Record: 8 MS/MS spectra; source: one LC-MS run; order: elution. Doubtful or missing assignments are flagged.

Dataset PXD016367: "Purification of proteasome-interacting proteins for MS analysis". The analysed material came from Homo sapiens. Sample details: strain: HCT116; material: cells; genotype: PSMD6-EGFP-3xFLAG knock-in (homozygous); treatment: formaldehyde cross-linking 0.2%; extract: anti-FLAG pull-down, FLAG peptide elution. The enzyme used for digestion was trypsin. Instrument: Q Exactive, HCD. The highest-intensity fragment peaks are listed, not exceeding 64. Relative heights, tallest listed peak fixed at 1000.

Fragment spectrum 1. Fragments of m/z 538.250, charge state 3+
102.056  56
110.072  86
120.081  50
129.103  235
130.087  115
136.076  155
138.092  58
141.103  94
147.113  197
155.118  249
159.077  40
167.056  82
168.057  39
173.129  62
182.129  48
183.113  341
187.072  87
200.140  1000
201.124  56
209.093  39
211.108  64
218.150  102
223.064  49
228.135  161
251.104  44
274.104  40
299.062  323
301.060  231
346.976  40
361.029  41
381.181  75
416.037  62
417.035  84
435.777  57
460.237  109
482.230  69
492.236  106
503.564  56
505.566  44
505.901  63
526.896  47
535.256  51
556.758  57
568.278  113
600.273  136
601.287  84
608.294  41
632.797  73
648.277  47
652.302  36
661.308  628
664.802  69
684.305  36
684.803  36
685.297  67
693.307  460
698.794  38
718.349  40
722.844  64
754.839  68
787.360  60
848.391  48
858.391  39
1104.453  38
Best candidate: NLGESEIRDAM[Oxidation]M[Dioxidation]AK (90%)
Modified residues: oxidation on M11 and dioxidation on M12; Molecular formula: C63H109N19O26S2; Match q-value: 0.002; Protein's organism: Homo sapiens; Measured neutral mass: 1611.728 Da
Identified fragments: E immonium 102.056 | y(1)-H2O 129.103 | y(1)-NH3 130.087 | y(1) 147.113 | a(2) 200.140 | y(2)-NH3 201.124 | b(2)-NH3 211.108 | y(2) 218.150 | b(2) 228.135 | int GES 274.104 | y(3) 381.181 | y(8)-CH4SO 2+ 460.237 | y(8) 2+ 492.236 | y(5)-CH4SO 535.256 | y(9) 2+ 556.758 | y(10)-CH4SO 2+ 568.278 | y(10) 2+ 600.273 | y(11)-CH4SO 2+ 632.797 | y(12)-CH4SO 2+ 661.308 | y(11) 2+ 664.802 | y(12)-H2O 2+ 684.305 | y(12)-H2O 2+ isotope 684.803 | y(12) 2+ 693.307

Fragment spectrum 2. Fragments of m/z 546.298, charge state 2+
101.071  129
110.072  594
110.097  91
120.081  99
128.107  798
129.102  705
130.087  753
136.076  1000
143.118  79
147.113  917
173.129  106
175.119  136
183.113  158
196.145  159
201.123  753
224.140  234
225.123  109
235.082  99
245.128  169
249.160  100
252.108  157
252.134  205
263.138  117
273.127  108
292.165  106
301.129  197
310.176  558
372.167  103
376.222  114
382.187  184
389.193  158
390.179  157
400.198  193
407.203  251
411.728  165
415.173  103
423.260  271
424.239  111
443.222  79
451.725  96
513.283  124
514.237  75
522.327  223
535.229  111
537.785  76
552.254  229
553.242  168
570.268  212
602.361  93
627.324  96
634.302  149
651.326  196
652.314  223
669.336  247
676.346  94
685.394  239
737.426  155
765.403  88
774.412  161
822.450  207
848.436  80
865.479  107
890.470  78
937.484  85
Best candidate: [Acetyl]-LNHYVLYK (80%); else none of these (20%)
Measured neutral mass: 1090.581 Da
Identified fragments: H immonium 110.072 | a(1) 128.107 | y(1)-H2O 129.102 | y(1)-NH3 130.087 | Y immonium 136.076 | y(1) 147.113 | int NH 252.108 | b(2)-H2O 252.134 | int YV 263.138 | y(2)-H2O 292.165 | int HY 301.129 | y(2) 310.176 | int YVL 376.222 | b(3)-H2O 389.193 | b(3)-NH3 390.179 | int HYV 400.198 | b(3) 407.203 | y(6) 2+ 411.728 | int NHY 415.173 | y(3) 423.260 | int HYVL 513.283 | int NHYV 514.237 | y(4) 522.327 | precursor-NH3 2+ 537.785 | b(4)-H2O 552.254 | b(4)-NH3 553.242 | b(4) 570.268 | b(5)-H2O 651.326 | b(5)-NH3 652.314 | b(5) 669.336 | y(5) 685.394 | y(6) 822.450

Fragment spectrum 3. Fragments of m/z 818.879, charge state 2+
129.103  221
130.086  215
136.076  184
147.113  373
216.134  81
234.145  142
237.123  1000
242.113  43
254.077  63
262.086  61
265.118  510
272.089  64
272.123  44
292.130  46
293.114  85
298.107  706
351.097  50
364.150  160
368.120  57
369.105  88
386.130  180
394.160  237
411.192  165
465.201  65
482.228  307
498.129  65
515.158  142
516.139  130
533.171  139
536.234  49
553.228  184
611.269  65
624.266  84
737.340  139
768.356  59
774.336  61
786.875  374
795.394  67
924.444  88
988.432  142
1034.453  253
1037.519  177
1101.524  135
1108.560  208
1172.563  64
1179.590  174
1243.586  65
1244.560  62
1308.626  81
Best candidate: TYEAALETIQNM[Oxidation]SK, carrying a sodium ion in place of a proton (+21.982 Da) at an undetermined site (90%)
Protein's organism: Homo sapiens; Measured neutral mass: 1635.743 Da
Identified fragments: y(1)-H2O 129.103 | y(1)-NH3 130.086 | Y immonium 136.076 | y(1) 147.113 | y(2)-H2O 216.134 | y(2) 234.145 | a(2) 237.123 | int NM[Oxidation] 262.086 | b(2) 265.118 | int EAA 272.123 | int YE 293.114 | y(3)-NH3 364.150 | b(3) 394.160 | b(4) 465.201 | b(5) 536.234 | y(13) 2+ 768.356 | precursor-CH4SO 2+ 786.875 | y(8)-CH4SO 924.444 | y(8) 988.432 | y(9)-CH4SO 1037.519 | y(9) 1101.524 | y(10)-CH4SO 1108.560 | y(10) 1172.563 | y(11) 1243.586

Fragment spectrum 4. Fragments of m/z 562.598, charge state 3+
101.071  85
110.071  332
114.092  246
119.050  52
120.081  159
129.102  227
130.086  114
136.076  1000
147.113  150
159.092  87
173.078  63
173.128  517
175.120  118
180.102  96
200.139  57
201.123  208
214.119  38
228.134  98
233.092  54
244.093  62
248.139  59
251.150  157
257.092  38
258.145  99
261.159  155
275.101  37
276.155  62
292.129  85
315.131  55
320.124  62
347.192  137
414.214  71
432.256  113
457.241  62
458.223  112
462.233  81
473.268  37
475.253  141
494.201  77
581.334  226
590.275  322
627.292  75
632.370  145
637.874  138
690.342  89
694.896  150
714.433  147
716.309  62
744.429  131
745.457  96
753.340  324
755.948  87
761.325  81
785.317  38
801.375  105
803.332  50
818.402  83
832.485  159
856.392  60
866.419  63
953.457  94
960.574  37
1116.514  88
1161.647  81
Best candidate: [Acetyl]-NYLHYSLYDQAEK (85%); else none of these (15%)
Modified residues: acetylation on the N-terminus; Molecular formula: C77H108N18O25; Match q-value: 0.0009; Protein's organism: Homo sapiens; Measured neutral mass: 1684.772 Da
Identified fragments: Q immonium 101.071 | H immonium 110.071 | y(1)-H2O 129.102 | y(1)-NH3 130.086 | Y immonium 136.076 | y(1) 147.113 | int SL-CO 173.128 | int SL 201.123 | int DQ 244.093 | int LH 251.150 | y(2)-H2O 258.145 | y(2) 276.155 | a(2) 292.129 | int DQA 315.131 | b(2) 320.124 | y(3) 347.192 | int YLH 414.214 | y(4)-H2O 457.241 | y(4)-NH3 458.223 | y(4) 475.253 | y(5) 590.275 | y(10) 2+ 627.292 | b(5)-NH3 716.309 | y(6) 753.340 | b(6)-NH3 803.332 | y(7) 866.419 | y(8) 953.457 | y(9) 1116.514

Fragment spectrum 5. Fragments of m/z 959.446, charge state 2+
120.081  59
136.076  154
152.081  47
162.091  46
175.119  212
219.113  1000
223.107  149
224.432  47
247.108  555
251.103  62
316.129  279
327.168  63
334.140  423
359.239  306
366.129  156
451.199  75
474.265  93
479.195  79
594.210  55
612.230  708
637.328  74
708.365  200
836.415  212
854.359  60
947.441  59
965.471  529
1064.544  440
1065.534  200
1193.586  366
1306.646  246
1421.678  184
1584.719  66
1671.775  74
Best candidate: [Delta:H(2)C(2)]-GYSYDLEVEQAYDLAR (85%); else none of these (15%)
Modified residues: an acetaldehyde adduct on the N-terminus; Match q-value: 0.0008; Protein's organism: Homo sapiens; Measured neutral mass: 1916.877 Da
Identified fragments: Y immonium 136.076 | y(1) 175.119 | a(2) 219.113 | int YS-CO 223.107 | b(2) 247.108 | int YS 251.103 | b(3)-H2O 316.129 | b(3) 334.140 | y(3) 359.239 | int SYD 366.129 | y(4) 474.265 | b(4)-H2O 479.195 | b(5)-H2O 594.210 | b(5) 612.230 | y(5) 637.328 | y(6) 708.365 | y(7) 836.415 | b(7) 854.359 | y(8)-H2O 947.441 | y(8) 965.471 | y(9) 1064.544 | y(10) 1193.586 | y(11) 1306.646 | y(12) 1421.678 | y(14) 1671.775

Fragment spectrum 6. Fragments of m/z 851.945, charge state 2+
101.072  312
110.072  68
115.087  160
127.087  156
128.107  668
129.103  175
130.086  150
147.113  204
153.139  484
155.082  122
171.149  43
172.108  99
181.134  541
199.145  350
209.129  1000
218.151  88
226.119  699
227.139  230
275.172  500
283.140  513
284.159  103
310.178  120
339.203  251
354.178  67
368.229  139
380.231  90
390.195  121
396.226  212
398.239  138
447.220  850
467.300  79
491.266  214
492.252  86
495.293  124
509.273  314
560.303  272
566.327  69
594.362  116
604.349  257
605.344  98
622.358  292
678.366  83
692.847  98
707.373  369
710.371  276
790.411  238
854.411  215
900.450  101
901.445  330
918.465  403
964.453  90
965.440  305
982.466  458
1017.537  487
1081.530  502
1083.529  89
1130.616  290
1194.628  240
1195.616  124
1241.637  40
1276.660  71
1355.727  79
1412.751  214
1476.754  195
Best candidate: [Acetyl]-LAGPQLVQM[Oxidation]FIGDGAK (50%); else none of these (50%)
Measured neutral mass: 1701.875 Da
Identified fragments: Q immonium 101.072 | int GP-CO 127.087 | a(1) 128.107 | y(1)-H2O 129.103 | y(1)-NH3 130.086 | y(1) 147.113 | int GP 155.082 | a(2) 199.145 | b(2)-H2O 209.129 | y(2) 218.151 | int PQ 226.119 | b(2) 227.139 | y(3) 275.172 | int GPQ 283.140 | b(3) 284.159 | int PQL 339.203 | int AGPQ 354.178 | y(4) 390.195 | int GPQL 396.226 | y(5) 447.220 | b(5)-H2O 491.266 | b(5) 509.273 | y(6) 560.303 | int PQLVQ 566.327 | a(6) 594.362 | b(6)-H2O 604.349 | b(6) 622.358 | y(13)-CH4SO 2+ 678.366 | y(7) 707.373 | y(13) 2+ 710.371 | y(8)-CH4SO 790.411 | y(8) 854.411 | y(9)-CH4SO 918.465 | y(9)-H2O 964.453 | y(9)-NH3 965.440 | y(9) 982.466 | y(10)-CH4SO 1017.537 | y(10) 1081.530 | y(11)-CH4SO 1130.616 | y(11) 1194.628 | y(13)-CH4SO 1355.727 | y(14)-CH4SO 1412.751 | y(14) 1476.754

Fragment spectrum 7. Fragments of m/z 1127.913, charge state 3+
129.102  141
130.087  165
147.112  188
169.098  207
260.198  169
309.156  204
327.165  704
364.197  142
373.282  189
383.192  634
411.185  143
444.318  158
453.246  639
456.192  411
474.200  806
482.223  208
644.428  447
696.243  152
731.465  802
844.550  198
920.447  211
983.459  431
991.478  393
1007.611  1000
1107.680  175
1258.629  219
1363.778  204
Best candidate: [Acetyl]-LGGGM[Oxidation]PGLGQGPPTDAPAVDTAEQVYISSLALLK (40%); else none of these (60%)
Measured neutral mass: 3380.717 Da
Identified fragments: y(1)-H2O 129.102 | y(1)-NH3 130.087 | y(1) 147.112 | int AP 169.098 | y(2) 260.198 | b(4)-H2O 309.156 | b(4) 327.165 | y(3) 373.282 | int PAVD 383.192 | int PPTD 411.185 | y(4) 444.318 | int PGLGQ 453.246 | b(5)-H2O 456.192 | b(5) 474.200 | int PPTDA 482.223 | y(6) 644.428 | y(7) 731.465 | y(8) 844.550 | b(11) 983.459 | y(9) 1007.611 | y(12) 1363.778

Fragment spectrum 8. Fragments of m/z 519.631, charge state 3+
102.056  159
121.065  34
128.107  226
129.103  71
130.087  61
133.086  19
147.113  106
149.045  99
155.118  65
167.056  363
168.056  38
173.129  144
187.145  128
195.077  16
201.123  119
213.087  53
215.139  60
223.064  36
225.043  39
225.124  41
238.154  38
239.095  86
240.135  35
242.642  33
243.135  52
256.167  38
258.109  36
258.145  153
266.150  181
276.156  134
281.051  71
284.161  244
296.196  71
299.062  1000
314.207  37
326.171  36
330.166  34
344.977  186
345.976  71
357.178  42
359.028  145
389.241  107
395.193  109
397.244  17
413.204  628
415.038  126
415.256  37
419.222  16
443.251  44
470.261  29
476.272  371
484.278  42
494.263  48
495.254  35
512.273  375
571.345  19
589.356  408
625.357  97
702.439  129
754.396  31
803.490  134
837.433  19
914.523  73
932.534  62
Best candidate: [Acetyl]-LQEVIETLLSLEK (90%)
Modified residues: acetylation on the N-terminus; Molecular formula: C70H121N15O24; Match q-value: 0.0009; Protein's organism: Homo sapiens; Measured neutral mass: 1555.871 Da
Identified fragments: E immonium 102.056 | a(1) 128.107 | y(1)-H2O 129.103 | y(1)-NH3 130.087 | y(1) 147.113 | int LS-CO 173.129 | int TL-CO 187.145 | int LS 201.123 | int TL 215.139 | int IE-H2O 225.124 | int IE 243.135 | a(2) 256.167 | int QE 258.109 | y(2)-H2O 258.145 | b(2)-H2O 266.150 | y(2) 276.156 | b(2) 284.161 | int LLS-H2O 296.196 | int LLS 314.207 | int SLE 330.166 | int QEV 357.178 | y(3) 389.241 | b(3)-H2O 395.193 | b(3) 413.204 | int TLLS 415.256 | int VIET 443.251 | int QEVI 470.261 | y(4) 476.272 | a(4) 484.278 | b(4)-H2O 494.263 | b(4) 512.273 | y(5)-H2O 571.345 | y(5) 589.356 | b(5) 625.357 | y(6) 702.439 | b(6) 754.396 | y(7) 803.490 | b(7)-H2O 837.433 | y(8)-H2O 914.523 | y(8) 932.534